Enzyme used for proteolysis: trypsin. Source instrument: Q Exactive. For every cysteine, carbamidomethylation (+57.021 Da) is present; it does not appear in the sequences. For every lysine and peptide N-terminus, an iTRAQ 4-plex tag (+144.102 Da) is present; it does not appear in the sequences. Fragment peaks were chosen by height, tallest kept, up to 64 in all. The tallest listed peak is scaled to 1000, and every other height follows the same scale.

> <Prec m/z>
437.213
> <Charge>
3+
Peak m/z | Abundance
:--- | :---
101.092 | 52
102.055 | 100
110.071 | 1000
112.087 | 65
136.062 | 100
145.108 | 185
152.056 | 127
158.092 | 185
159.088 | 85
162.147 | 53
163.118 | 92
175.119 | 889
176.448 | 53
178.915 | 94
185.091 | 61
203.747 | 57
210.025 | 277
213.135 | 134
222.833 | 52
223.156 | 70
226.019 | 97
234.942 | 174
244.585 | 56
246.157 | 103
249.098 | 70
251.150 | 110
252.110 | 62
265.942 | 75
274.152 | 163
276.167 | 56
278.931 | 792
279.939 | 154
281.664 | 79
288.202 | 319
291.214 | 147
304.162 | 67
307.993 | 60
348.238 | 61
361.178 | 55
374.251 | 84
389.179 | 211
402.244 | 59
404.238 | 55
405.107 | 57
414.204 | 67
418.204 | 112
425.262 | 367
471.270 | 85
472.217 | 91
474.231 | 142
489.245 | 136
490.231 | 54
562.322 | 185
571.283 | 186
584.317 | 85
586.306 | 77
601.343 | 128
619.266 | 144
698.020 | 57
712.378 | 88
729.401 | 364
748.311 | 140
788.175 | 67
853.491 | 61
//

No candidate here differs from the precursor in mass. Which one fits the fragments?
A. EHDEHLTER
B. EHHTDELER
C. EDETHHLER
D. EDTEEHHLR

The answer is D. Matched b and y ion counts: 3 for A, 3 for B, 5 for C and 11 for D.

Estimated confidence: 0.99
Fragment annotation:
imm(E): 102.055
imm(H): 110.071
imm(R-NH3): 112.087
tag ion: 145.108
y_1-NH3: 158.092
y_1: 175.119
y_3(2+): 213.135
int HL-CO: 223.156
a_1: 246.157
int HL: 251.150
b_1: 274.152
y_4(2+): 281.664
y_2: 288.202
b_2: 389.179
y_3: 425.262
b_3-H2O: 472.217
b_3: 490.231
y_4: 562.322
b_4: 619.266
b_5: 748.311